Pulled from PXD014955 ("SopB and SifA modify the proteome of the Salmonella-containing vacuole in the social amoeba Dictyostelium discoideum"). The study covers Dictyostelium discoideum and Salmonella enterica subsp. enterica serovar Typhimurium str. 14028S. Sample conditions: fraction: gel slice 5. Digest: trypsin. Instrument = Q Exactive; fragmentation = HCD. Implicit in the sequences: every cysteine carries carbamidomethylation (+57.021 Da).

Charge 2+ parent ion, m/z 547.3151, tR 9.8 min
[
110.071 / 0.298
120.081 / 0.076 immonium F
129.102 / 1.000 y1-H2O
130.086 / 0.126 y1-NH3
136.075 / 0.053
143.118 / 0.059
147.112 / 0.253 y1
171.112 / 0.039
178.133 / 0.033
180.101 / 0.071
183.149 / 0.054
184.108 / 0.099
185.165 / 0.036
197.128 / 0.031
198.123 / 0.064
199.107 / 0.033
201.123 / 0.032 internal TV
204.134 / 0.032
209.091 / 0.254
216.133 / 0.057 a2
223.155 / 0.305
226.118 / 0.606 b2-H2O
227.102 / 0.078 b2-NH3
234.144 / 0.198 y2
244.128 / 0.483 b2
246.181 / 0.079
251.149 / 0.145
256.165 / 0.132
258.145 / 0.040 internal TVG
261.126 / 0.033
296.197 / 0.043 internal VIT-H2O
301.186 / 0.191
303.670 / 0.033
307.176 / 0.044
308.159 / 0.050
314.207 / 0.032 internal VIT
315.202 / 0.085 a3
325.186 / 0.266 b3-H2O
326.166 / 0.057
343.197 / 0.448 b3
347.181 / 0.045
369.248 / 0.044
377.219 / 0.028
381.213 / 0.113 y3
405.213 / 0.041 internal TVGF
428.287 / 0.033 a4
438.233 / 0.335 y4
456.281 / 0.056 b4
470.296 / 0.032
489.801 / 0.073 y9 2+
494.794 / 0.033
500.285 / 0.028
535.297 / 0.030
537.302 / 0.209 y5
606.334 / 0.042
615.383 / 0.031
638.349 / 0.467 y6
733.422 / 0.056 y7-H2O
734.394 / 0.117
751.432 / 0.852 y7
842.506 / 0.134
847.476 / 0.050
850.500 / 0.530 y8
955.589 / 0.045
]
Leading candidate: DKVITVGFSK
Match probability: 99%
Monoisotopic mass: 1092.6179 Da
Precursor mass error: -2.1 ppm
Intensity explained: 70%
Cleavages seen: 9 of 9
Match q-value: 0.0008
Taxon: Dictyostelium discoideum
Observed mass: 1092.616 Da
Stretches of unproven order: none
Probably mixed in: HINLGAQLVK [z=2] - y2 246.181, b2 251.149, b5 535.297, b6 606.334, y6 615.383, b7 734.394, y8 842.506, b8 847.476, y9 955.589